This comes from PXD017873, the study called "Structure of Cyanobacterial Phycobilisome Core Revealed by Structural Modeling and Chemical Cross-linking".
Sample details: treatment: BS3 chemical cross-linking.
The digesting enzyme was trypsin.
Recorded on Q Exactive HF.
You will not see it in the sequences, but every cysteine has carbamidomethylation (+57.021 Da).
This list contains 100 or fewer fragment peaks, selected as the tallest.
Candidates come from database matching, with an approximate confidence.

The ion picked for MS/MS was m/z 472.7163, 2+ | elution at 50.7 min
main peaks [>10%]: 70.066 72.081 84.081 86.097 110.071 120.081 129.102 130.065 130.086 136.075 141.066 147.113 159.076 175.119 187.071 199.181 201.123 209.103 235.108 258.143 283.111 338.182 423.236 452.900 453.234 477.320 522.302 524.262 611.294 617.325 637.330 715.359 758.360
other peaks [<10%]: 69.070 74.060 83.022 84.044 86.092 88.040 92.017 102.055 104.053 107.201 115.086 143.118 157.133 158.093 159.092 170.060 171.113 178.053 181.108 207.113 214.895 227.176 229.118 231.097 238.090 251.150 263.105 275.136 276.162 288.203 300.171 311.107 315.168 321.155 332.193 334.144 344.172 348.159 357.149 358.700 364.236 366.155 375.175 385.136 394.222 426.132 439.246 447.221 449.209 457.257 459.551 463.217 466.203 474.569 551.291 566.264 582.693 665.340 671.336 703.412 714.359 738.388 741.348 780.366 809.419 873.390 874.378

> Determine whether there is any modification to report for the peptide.
No modification to report.

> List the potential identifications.
ADFSWYR
Conf.: confident
Lower-ranked matches: -

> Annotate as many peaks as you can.
Imm-D (88.04), Imm-F (120.08), Imm-Y (136.08), y1-NH3 (158.09), a2 (159.08), Imm-W (159.09), y1 (175.12), b2 (187.07), y2-NH3 (321.16), b3 (334.14), y2 (338.18), y3 (524.26), y4 (611.29), y5 (758.36), y6 (873.39)

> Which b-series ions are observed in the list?
b2 and b3.

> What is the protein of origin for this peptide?
Glycogen synthase 1 (glgA1, P74521), residues 436 to 442.

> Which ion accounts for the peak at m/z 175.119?
mz=175.119; ion=y1; description=the last residue (R), charge 1+